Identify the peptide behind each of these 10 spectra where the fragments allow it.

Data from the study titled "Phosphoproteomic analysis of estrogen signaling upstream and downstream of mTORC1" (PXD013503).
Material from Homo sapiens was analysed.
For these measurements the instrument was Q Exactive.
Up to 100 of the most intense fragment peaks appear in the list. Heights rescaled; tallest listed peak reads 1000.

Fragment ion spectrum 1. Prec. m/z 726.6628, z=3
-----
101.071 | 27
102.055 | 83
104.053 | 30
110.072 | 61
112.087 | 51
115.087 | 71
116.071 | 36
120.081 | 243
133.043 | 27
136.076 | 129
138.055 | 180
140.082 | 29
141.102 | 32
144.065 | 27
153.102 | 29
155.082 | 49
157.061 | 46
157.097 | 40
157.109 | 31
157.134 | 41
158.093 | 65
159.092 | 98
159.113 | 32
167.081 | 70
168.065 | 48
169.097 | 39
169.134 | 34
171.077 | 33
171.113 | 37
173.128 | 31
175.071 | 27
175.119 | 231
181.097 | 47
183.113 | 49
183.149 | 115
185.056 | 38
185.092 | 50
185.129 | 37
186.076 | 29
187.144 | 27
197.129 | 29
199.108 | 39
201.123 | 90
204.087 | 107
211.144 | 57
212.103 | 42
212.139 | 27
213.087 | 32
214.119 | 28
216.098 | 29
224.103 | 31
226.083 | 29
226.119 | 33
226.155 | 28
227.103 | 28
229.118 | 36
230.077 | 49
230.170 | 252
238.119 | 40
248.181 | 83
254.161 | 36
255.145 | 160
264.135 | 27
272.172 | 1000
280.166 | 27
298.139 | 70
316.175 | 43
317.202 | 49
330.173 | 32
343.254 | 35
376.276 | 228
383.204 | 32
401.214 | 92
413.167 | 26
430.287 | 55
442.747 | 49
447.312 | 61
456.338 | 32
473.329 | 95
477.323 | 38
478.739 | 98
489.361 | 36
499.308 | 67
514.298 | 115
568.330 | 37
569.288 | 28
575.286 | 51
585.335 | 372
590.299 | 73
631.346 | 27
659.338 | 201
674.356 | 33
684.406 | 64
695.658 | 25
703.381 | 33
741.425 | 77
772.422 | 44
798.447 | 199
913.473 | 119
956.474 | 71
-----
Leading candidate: [TMT6plex]-SLS[Phospho]C[Carbamidomethyl]LS[Phospho]DLDGGVALEPR (prob. 99%)
Formula: C82[13C]4H147N22[15N]O36P2S
Order not fixed by the main ion series: S3-L8
Labelled peaks:
272.172 y2
585.335 y5
230.170 intact tag
175.119 y1
659.338 b4-H3PO4
798.447 y8
255.145 y2-NH3
913.473 y9
514.298 y4
401.214 y3
201.123 int DL-CO
102.055 imm(E)
741.425 y7
499.308 b3-H3PO4
158.093 y1-NH3
684.406 y6
430.287 b2
112.087 imm(R-NH3)
317.202 b1
230.077 int DGG
772.422 b5-H3PO4
157.134 int AL-CO
157.097 int GV
199.108 int EP-CO
171.113 int VA
185.129 int AL
254.161 y2-H2O
229.118 int DL
383.204 y3-H2O
157.109 y1-H2O
569.288 a3
214.119 int GGV
227.103 int EP
133.043 imm(C(cam))

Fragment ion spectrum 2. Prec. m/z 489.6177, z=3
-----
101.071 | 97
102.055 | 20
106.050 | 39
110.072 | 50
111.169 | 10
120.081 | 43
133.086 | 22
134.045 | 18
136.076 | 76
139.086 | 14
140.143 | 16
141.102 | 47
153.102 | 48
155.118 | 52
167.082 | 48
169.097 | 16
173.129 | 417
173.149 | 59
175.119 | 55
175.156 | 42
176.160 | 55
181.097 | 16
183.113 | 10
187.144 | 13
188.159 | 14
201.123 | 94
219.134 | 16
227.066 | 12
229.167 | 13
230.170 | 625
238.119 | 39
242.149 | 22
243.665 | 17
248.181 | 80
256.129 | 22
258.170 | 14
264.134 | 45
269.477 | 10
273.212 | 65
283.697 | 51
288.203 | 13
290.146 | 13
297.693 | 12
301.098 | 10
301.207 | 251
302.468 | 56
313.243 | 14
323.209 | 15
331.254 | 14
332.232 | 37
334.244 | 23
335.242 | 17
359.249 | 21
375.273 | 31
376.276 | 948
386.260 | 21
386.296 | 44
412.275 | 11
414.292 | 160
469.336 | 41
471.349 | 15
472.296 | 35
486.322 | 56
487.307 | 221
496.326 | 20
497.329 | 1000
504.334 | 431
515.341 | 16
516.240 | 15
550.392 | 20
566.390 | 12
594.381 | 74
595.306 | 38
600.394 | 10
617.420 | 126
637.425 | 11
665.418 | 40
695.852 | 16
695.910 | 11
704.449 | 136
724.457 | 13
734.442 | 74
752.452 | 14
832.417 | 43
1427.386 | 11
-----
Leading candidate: [TMT6plex]-ALT[Phospho]PASLQK[TMT6plex] (prob. 99%)
Formula: C57[13C]8H114N13[15N]2O20P
Order not fixed by the main ion series: P4-A5
Labelled peaks:
497.329 b3-H3PO4
376.276 y1
230.170 intact tag
504.334 y2
173.129 int SL-CO
301.207 b1
487.307 y2-NH3
414.292 b2
704.449 y4
617.420 y3
101.071 imm(Q)
201.123 int SL
594.381 b4-H3PO4
273.212 a1
486.322 y2-H2O
141.102 int PA-CO
386.296 a2
832.417 b6-H2O
665.418 b5-H3PO4
238.119 int PAS-H2O
595.306 b3
256.129 int PAS
242.149 int LQ
359.249 y1-NH3
169.097 int PA
752.452 b6-H3PO4
183.113 int SL-H2O
600.394 y3-NH3

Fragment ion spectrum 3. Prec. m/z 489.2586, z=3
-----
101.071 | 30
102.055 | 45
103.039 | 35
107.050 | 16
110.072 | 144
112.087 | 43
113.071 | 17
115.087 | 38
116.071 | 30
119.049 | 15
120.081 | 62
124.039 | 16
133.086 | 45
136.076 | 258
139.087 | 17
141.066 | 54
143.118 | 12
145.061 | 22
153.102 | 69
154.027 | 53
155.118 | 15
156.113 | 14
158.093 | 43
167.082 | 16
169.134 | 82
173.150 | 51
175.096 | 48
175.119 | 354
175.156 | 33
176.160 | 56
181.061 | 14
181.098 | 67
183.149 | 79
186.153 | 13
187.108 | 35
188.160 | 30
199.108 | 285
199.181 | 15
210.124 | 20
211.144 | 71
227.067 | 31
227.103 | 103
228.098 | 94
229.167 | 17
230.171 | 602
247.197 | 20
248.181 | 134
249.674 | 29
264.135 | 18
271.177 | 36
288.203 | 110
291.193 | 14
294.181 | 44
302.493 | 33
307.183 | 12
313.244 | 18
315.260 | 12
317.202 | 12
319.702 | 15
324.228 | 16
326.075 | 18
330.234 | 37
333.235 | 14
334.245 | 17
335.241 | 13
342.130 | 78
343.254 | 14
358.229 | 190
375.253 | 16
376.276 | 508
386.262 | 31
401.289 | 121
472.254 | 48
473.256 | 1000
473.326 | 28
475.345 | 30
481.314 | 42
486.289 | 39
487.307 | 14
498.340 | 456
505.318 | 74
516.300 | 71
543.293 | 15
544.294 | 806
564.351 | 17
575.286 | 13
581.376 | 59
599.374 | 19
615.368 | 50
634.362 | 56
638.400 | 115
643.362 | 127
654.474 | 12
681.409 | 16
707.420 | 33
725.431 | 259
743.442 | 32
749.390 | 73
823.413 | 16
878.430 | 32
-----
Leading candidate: [TMT6plex]-QDAVSGT[Phospho]PLLR (prob. 95%)
Formula: C57[13C]4H106N16[15N]O22P
Order not fixed by the main ion series: S5-T7
Labelled peaks:
473.256 b2
544.294 b3
230.171 intact tag
498.340 y4
175.119 y1
725.431 y7-H3PO4
358.229 b1
643.362 b4
401.289 y3
638.400 y6-H3PO4
288.203 y2
183.149 int PL-CO
211.144 int PL
516.300 a3
581.376 y5-H3PO4
615.368 a4
158.093 y1-NH3
112.087 imm(R-NH3)
481.314 y4-NH3
330.234 a1
271.177 y2-NH3
187.108 int VS
101.071 imm(Q)
249.674 y4 2+
145.061 int SG
326.075 int SGT[Phospho]
324.228 int PLL
823.413 y7
319.702 y6-H3PO4 2+
291.193 y5-H3PO4 2+

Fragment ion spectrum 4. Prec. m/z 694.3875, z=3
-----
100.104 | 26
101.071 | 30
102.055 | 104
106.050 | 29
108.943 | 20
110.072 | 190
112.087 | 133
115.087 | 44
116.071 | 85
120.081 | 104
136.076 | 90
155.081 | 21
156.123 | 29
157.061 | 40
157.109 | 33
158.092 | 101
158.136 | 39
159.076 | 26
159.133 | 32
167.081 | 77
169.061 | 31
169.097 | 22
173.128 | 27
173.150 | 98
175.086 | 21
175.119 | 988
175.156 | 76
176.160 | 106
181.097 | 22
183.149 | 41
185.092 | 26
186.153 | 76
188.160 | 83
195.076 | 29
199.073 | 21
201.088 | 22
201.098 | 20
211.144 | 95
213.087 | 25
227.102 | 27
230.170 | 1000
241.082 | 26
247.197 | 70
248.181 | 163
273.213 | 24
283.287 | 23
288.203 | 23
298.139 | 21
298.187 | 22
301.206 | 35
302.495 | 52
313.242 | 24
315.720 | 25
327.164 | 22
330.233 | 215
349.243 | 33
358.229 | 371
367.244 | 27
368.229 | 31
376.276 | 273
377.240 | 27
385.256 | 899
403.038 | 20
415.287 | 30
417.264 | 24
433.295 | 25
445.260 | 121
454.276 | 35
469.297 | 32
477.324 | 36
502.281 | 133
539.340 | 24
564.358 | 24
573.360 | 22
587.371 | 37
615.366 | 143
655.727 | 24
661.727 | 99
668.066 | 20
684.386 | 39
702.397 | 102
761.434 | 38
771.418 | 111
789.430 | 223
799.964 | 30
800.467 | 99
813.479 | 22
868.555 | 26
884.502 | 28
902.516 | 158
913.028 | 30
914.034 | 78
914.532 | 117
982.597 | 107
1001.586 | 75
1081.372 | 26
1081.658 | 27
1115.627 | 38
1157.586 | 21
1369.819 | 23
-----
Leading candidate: [TMT6plex]-QSGLSSLVNGK[TMT6plex]S[Phospho]PIR (prob. 99%)
Formula: C81[13C]8H156N23[15N]2O29P
Order not fixed by the main ion series: G10-S12
Labelled peaks:
230.170 intact tag
175.119 y1
385.256 y3
358.229 b1
789.430 b6
330.233 a1
902.516 b7
615.366 b4
502.281 b3
112.087 imm(R-NH3)
445.260 b2
771.418 b6-H2O
982.597 y7-H3PO4
702.397 b5
158.092 y1-NH3
661.727 precursor-H3PO4 3+
211.144 int PI
1001.586 b8
183.149 int PI-CO
684.386 b5-H2O
761.434 a6
1115.627 b9
587.371 a4
454.276 y4-H3PO4
157.109 y1-H2O
368.229 y3-NH3
415.287 int GK[TMT6plex]
101.071 imm(Q)
799.964 b12-H3PO4 2+
884.502 b7-H2O
367.244 y3-H2O
1081.658 y8-H3PO4
868.555 y6-H3PO4
417.264 a2
288.203 y2
813.479 y14-H3PO4 2+

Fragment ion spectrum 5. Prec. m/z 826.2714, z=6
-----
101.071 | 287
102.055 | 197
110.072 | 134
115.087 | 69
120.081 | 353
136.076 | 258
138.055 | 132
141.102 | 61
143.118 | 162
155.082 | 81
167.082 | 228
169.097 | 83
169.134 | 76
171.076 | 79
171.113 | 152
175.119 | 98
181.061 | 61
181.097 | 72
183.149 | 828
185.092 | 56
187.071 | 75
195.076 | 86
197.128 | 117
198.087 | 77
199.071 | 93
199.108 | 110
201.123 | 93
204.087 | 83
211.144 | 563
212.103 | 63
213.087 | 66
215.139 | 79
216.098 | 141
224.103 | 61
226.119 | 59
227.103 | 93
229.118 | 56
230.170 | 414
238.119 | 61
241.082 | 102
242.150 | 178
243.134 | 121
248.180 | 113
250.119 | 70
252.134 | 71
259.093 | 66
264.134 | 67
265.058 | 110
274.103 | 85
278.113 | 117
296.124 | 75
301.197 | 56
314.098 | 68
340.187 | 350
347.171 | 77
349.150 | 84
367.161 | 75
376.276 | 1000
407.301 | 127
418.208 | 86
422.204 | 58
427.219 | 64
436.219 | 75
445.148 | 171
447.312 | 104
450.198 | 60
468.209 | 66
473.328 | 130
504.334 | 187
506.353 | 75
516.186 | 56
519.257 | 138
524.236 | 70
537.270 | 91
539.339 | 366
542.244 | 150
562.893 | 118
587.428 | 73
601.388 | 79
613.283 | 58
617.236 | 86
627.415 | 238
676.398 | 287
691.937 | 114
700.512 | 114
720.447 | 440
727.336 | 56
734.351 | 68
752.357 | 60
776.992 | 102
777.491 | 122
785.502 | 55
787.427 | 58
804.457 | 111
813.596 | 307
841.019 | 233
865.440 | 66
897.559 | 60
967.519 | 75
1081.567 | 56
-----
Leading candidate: unassigned

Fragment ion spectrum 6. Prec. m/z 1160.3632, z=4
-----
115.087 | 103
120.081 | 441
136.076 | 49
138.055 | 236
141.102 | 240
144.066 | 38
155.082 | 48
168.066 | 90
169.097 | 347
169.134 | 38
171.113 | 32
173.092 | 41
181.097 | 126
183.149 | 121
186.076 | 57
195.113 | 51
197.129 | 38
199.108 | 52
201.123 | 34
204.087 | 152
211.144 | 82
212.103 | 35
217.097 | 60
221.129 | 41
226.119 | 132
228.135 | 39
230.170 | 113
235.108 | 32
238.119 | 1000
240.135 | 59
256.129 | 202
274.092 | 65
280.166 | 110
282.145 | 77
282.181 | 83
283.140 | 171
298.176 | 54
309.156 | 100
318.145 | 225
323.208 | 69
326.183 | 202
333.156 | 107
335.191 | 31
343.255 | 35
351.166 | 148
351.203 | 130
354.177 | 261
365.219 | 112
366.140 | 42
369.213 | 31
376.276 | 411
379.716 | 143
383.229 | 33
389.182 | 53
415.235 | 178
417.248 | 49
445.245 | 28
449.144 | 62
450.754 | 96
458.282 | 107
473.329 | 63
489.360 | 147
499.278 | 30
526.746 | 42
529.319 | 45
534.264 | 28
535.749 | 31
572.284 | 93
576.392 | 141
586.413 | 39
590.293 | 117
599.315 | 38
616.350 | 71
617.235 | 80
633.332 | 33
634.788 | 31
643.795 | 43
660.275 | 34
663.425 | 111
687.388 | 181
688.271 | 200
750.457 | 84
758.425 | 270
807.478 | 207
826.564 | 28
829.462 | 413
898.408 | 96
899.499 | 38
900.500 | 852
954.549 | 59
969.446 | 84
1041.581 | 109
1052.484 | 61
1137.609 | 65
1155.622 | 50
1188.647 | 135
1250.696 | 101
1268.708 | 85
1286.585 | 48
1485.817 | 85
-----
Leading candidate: not identified

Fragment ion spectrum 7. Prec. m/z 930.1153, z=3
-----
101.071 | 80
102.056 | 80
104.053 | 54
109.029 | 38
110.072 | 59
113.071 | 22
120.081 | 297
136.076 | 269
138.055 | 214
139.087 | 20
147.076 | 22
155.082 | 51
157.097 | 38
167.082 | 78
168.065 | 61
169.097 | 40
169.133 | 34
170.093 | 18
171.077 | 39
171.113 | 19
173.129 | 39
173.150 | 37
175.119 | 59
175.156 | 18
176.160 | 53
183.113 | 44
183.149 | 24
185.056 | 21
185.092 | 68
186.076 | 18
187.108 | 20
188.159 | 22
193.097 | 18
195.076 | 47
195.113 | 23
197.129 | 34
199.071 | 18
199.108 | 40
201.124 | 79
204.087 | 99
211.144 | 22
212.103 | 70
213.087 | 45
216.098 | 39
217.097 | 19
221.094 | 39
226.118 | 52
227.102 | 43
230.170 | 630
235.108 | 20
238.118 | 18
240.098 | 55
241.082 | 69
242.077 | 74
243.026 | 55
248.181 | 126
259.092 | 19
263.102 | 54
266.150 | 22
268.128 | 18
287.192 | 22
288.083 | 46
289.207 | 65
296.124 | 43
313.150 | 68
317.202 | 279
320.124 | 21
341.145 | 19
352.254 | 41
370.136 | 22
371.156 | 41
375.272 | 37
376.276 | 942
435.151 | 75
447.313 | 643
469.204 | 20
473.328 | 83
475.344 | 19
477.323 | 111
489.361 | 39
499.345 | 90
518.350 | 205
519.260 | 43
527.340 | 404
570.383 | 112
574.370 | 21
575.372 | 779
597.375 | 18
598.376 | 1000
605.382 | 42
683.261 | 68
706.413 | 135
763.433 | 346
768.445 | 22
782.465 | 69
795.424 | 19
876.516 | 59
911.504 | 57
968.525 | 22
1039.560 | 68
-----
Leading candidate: no peptide assigned

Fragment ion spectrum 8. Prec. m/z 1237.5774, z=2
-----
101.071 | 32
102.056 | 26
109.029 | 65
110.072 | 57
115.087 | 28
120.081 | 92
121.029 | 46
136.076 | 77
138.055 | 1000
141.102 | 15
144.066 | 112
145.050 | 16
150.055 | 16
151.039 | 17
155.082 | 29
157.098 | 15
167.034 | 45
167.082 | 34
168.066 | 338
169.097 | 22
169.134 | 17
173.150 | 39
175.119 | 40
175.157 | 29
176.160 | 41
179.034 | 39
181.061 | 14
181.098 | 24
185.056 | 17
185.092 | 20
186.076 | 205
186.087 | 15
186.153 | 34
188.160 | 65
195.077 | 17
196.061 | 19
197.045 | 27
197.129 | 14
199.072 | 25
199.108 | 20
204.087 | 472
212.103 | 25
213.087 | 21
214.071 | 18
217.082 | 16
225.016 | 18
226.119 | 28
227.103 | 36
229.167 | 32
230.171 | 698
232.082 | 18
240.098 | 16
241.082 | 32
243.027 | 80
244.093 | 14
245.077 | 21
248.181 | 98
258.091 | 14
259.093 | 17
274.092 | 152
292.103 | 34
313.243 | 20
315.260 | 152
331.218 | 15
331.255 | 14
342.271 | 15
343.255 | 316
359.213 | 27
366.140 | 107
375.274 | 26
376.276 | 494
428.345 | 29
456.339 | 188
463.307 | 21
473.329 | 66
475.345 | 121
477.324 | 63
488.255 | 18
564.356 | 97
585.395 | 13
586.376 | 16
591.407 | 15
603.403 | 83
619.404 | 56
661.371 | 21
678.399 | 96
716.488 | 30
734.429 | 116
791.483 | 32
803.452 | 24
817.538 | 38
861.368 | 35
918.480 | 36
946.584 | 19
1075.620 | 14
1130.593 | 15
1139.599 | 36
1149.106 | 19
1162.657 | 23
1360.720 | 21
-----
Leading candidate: [TMT6plex]-IIYDS[Phospho]DS[Phospho]ESEETLQVK[TMT6plex] (prob. 85%); else [TMT6plex]-IIYDS[Phospho]DSES[Phospho]EETLQVK[TMT6plex] (prob. 15%)
Formula: C95[13C]8H168N20[15N]2O43P2
Order not fixed by the main ion series: S5-E8
Labelled peaks for the leading candidate:
230.171 intact tag
376.276 y1
343.255 b1
456.339 b2
315.260 a1
475.345 y2
734.429 b4
603.403 y3
136.076 imm(Y)
619.404 b3
817.538 y5
918.480 b6-H3PO4
101.071 imm(Q)
716.488 y4
428.345 a2
102.056 imm(E)
803.452 b5-H3PO4
1162.657 y8
1360.720 y10-H3PO4
946.584 y6
586.376 y3-NH3
591.407 a3
1075.620 y7
585.395 y3-H2O

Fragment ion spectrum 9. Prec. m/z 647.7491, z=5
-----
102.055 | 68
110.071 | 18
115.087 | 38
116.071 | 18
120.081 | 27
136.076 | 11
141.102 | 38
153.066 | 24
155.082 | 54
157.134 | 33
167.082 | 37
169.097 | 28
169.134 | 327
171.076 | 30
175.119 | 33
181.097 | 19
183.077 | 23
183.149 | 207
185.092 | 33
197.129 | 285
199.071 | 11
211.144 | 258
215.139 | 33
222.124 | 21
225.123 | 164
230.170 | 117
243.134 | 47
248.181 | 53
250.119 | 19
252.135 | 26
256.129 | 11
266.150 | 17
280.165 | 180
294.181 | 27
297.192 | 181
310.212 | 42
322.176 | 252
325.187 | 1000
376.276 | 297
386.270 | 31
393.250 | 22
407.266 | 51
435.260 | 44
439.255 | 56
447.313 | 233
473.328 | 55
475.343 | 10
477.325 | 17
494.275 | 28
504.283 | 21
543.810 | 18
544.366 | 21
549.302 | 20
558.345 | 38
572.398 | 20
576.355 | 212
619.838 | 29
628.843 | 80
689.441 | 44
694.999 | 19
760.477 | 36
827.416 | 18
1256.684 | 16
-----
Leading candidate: no confident match

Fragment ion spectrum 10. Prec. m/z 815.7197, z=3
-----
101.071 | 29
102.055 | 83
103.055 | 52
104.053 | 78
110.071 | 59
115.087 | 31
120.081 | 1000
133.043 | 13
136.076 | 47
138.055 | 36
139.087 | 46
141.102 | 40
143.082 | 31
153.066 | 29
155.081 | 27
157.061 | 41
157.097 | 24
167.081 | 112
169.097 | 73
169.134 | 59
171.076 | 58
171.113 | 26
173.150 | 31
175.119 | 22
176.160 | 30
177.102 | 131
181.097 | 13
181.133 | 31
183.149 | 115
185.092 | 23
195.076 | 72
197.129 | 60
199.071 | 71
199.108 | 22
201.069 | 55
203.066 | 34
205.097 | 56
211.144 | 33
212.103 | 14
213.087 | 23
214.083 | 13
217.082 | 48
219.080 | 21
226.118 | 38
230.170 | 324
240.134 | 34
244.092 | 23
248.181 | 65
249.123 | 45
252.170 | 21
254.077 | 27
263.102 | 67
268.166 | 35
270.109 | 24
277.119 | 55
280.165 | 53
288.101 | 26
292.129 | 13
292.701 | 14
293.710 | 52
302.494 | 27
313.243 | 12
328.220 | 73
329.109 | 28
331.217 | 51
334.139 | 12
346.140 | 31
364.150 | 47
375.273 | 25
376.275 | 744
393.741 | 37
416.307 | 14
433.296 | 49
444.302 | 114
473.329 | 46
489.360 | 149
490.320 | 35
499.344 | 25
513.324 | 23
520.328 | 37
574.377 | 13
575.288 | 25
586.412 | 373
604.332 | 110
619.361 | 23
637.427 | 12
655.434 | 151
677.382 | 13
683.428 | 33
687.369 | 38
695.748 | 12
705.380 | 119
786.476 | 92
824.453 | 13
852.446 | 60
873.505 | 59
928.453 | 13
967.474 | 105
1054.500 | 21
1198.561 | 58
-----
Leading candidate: [TMT6plex]-TIC[Carbamidomethyl]TFDSSGFESMS[Phospho]PIK[TMT6plex] (prob. 99%)
Formula: C98[13C]8H168N21[15N]2O36PS2
Order not fixed by the main ion series: S8-G9, F10-S14
Labelled peaks:
120.081 imm(F)
376.275 y1
586.412 y3
230.170 intact tag
655.434 y4-H3PO4
489.360 y2
177.102 int GF-CO
705.380 b4
183.149 int PI-CO
444.302 b2
604.332 b3
967.474 b6
786.476 y5-H3PO4
102.055 imm(E)
104.053 imm(M)
328.220 y4-H3PO4 2+
199.071 int ES-H2O
263.102 int FD
852.446 b5
873.505 y6-H3PO4
1198.561 b9
205.097 int GF
201.069 int SM-H2O
277.119 int FE
293.710 y3 2+
331.217 b1
217.082 int ES
364.150 int TFD
249.123 int TF
687.369 b4-H2O
393.741 y5-H3PO4 2+
203.066 int DS
211.144 int PI
346.140 int TFD-H2O
1054.500 b7
219.080 int SM
416.307 a2
824.453 a5
677.382 a4
292.129 int SGF
133.043 imm(C(cam))
334.139 int GFE